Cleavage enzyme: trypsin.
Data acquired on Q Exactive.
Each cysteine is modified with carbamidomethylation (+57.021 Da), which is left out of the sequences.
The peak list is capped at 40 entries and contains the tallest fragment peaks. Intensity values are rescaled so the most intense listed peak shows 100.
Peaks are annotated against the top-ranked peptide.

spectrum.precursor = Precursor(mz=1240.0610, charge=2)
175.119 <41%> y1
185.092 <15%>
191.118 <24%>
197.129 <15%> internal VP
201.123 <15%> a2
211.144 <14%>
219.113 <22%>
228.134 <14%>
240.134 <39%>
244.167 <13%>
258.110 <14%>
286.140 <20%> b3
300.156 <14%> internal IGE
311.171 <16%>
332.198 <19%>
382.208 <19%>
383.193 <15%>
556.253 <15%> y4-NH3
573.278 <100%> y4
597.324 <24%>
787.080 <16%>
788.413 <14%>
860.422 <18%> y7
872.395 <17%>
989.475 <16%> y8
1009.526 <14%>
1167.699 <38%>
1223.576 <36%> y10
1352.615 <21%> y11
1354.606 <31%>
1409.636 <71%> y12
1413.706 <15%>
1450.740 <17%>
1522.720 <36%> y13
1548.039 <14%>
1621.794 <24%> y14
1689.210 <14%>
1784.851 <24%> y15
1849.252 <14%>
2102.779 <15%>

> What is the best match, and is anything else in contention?
DLGMDYYVIGESFETSVPWDR (99%)

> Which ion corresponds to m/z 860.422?
The ion y7 accounts for m/z 860.422: the last 7 residues (TSVPWDR), charge 1+.